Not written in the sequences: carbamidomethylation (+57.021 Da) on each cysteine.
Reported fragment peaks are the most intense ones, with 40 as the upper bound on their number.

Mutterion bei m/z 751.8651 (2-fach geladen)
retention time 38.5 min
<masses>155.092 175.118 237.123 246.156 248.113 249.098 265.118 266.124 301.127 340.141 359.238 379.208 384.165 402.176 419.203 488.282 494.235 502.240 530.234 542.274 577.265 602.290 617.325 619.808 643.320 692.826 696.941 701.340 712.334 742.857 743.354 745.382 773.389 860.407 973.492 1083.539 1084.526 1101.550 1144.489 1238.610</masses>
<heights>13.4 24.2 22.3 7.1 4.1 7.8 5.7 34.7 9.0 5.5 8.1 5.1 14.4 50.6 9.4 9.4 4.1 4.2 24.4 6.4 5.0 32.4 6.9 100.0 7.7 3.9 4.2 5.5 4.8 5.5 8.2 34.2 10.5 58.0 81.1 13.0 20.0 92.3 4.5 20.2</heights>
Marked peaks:
- y1, 175.12
- y2, 246.16
- y3, 359.24
- y4, 488.28
- y5, 617.33
- y6, 745.38
- y7, 860.41
- y8, 973.49
- y9, 1101.55
- y10, 1238.61
- y10^2+, 619.81
- y11^2+, 701.34
- b2, 265.12
- b3, 402.18
- b4, 530.23
- b5, 643.32
- b9, 1144.49
- y9-18, 1083.54
- y9-17, 1084.53
- y9-18^2+, 542.27
- y11-17^2+, 692.83
- b3-18, 384.17
- a2, 237.12
- a4, 502.24
- p-18^2+, 742.86
- p-17^2+, 743.35
- HQ internal, 266.12
- YH internal, 301.13
- HQI internal, 379.21
- HQID internal, 494.24
Proposed peptide: TYHQIDQEQ[Deamidated]IAR
Conf.: secure
Modifications: deamidation on Q9
Formula: C64H99N19O23
Calculated mass: 1501.7161 Da
Intensity explained: 88%
Cleavages seen: 11 of 11
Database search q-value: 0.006

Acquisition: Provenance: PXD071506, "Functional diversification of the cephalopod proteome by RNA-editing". Species in the dataset: Homo sapiens and Doryteuthis pealeii. The study examines how extensive ADAR-mediated RNA editing (protein recoding) in the squid Doryteuthis pealeii reshapes the proteome, covering protein abundance, stability, subcellular localization, post-translational modifications and enzyme activity. It uses multi-protease abundance proteomics, phosphoproteomics and solvent-shift assays, with follow-up functional work on edited variants of the E3 ligase MARCHF5. enzyme=trypsin. Mass spectrometer Orbitrap Exploris 480, fragmentation HCD.